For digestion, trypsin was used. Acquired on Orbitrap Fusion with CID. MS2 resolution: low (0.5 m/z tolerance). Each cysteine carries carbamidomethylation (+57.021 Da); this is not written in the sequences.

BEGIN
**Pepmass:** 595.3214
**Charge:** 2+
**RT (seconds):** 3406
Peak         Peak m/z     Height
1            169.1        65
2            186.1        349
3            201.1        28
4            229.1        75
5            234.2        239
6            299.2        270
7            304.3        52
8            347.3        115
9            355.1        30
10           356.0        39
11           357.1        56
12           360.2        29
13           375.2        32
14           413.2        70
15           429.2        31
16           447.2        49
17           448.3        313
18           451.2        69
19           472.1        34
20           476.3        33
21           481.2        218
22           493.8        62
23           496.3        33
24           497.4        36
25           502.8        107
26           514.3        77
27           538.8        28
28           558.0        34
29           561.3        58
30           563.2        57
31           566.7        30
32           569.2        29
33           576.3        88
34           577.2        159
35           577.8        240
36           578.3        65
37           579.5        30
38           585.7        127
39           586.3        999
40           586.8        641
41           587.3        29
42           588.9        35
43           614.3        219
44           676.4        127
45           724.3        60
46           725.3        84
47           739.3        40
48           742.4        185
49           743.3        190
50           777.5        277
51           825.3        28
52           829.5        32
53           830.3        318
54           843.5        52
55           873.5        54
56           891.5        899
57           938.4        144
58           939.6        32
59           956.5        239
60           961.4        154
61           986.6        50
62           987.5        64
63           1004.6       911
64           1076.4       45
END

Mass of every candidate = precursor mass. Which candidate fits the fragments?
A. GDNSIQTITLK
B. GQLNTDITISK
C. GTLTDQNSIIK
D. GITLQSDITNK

It's B: GQLNTDITISK. Matched b and y ions stand at 2 for A, 17 for B, 1 for C and 1 for D.

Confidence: near certain, 99%
Ions assigned: 234.2 is y2, 347.3 is y3, 448.3 is y4, 561.3 is y5, 676.4 is y6, 777.5 is y7, 891.5 is y8, 1004.6 is y9, 502.8 is y9^2, 186.1 is b2, 299.2 is b3, 413.2 is b4, 514.3 is b5, 742.4 is b7, 843.5 is b8, 956.5 is b9, 873.5 is y8-H2O, 986.6 is y9-H2O, 987.5 is y9-NH3, 169.1 is b2-NH3, 496.3 is b5-H2O, 724.3 is b7-H2O, 725.3 is b7-NH3, 825.3 is b8-H2O, 938.4 is b9-H2O, 586.3 is precursor-H2O^2